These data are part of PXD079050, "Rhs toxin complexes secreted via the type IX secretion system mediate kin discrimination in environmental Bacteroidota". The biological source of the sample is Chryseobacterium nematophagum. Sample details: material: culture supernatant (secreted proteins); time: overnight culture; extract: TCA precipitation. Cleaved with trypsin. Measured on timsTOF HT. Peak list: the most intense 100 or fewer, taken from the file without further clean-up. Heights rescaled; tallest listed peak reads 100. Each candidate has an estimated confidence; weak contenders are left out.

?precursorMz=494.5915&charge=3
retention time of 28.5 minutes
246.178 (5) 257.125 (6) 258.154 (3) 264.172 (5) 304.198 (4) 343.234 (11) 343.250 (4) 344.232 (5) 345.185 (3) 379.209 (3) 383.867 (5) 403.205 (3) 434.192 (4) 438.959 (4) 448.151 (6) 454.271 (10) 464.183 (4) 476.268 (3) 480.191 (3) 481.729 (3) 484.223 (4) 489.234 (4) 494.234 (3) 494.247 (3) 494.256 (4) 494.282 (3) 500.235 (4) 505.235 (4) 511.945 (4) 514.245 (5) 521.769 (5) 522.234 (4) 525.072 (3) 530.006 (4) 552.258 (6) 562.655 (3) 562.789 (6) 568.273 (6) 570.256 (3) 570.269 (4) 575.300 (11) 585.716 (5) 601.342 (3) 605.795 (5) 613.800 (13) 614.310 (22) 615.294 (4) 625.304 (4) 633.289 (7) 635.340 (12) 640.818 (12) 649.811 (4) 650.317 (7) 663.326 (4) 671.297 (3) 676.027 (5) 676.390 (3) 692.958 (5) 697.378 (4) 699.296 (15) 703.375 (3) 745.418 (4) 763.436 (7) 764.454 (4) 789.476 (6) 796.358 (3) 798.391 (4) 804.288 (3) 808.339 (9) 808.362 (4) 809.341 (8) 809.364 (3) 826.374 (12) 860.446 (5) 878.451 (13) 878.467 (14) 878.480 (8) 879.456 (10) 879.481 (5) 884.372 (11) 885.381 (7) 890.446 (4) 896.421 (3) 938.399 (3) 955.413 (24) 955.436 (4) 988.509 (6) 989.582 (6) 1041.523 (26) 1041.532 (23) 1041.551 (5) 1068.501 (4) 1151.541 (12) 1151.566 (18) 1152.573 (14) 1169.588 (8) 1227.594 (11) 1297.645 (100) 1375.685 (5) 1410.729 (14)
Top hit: ALAGQYDKYEPVK (99%)
Chemical formula: C68H104N16O21
Theoretical neutral mass: 1480.7562 Da
Neutral mass: 1480.753 Da
Stretches of unproven order: Y9-E10, V12-K13
Interpreted peaks: y2 246.178 | int. AGQ 257.125 | y3 343.234 | y4-H2O 454.271 | int. YEPV 489.234 | int. YDKY 570.256 | b10 2+ 570.269 | y10 2+ 613.800 | y5 635.340 | y11-NH3 2+ 640.818 | y6-H2O 745.418 | y6 763.436 | y7-H2O 860.446 | y7 878.467 | y8 1041.523 | y9-H2O 1151.566 | y9-H2O iso1 1152.573 | y9 1169.588 | y11 1297.645 | y12 1410.729